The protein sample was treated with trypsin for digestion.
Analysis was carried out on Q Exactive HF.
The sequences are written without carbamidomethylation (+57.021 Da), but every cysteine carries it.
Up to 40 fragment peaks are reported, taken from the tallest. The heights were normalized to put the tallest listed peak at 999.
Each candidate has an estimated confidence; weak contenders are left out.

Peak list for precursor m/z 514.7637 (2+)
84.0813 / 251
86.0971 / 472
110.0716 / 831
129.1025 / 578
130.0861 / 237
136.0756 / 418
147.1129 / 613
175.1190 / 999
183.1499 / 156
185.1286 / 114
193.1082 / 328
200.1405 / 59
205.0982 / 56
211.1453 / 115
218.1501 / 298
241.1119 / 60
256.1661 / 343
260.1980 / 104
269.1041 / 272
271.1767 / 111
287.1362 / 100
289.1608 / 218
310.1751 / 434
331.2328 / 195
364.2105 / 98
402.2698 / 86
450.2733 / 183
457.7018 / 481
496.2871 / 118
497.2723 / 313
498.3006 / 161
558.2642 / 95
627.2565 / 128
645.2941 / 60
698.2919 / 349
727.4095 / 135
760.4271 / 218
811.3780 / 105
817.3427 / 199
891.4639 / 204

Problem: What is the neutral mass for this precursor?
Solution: 1027.513 Da, which is the difference m/z − 1.00728 multiplied by 2.

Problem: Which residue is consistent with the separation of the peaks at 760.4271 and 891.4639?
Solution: Delta = 131.0368; match: methionine (M) (residue mass 131.0405).

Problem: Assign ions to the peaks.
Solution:
ion	m/z
y1	147.1129
y2	218.1501
y3	331.2328
y4	402.2698
y8	760.4271
y9	891.4639
b2	269.1041
b6	627.2565
b7	698.2919
b8	811.3780
y1-H2O	129.1025
y1-NH3	130.0861
y2-H2O	200.1405
a2	241.1119
AAL internal	256.1661
Imm-K-NH3	84.0813
Imm-L/I	86.0971
Imm-H	110.0716

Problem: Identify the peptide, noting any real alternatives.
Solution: HMESAAALAK 99%

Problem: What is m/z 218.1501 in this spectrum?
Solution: m/z 218.1501 represents y2, namely the last 2 residues (AK), charge 1+.

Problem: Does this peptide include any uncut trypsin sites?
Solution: No site was missed.

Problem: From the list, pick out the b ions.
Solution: b2, b6, b7 and b8.

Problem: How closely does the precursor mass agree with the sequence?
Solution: The calculated m/z comes out at 514.7633, for an error of +0.8 ppm.